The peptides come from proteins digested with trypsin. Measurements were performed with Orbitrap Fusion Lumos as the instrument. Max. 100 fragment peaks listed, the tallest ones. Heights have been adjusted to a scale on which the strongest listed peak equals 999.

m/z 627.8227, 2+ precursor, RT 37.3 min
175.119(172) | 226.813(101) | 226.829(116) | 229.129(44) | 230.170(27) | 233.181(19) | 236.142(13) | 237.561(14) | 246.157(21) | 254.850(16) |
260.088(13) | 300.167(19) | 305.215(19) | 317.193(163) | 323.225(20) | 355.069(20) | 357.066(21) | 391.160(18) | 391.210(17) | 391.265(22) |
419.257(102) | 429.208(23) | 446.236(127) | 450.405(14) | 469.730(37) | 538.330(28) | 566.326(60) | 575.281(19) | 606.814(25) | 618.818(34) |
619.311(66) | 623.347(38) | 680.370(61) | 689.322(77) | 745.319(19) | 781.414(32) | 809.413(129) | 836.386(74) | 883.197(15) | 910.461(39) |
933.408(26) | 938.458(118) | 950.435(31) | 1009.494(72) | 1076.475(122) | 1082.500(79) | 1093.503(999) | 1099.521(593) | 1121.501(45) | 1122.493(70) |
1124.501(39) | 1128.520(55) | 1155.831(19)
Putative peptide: (+304.21)-NFGGEQ(+0.98)AAR
Chance of being right: 99%
Runners-up: n/a
Modified residues: a TMTpro tag on the N-terminus and deamidation on Q6
Theoretical neutral mass: 1253.6325 Da
Intensity explained: 38%
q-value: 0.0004
Measured neutral mass: 1253.631 Da
Peak assignments: 175.119 -> y1 | 246.157 -> y2 | 317.193 -> y3 | 446.236 -> y4 | 575.281 -> y5 | 689.322 -> y7 | 836.386 -> y8 | 419.257 -> b1 | 566.326 -> b2 | 623.347 -> b3 | 680.370 -> b4 | 809.413 -> b5 | 938.458 -> b6 | 1009.494 -> b7 | 229.129 -> y2-17 | 300.167 -> y3-17 | 429.208 -> y4-17 | 391.265 -> a1 | 538.330 -> a2 | 781.414 -> a5 | 910.461 -> a6 | 618.818 -> prec-18^2+ | 619.311 -> prec-17^2+ | 391.160 -> internal-FGGE | 305.215 -> whole tag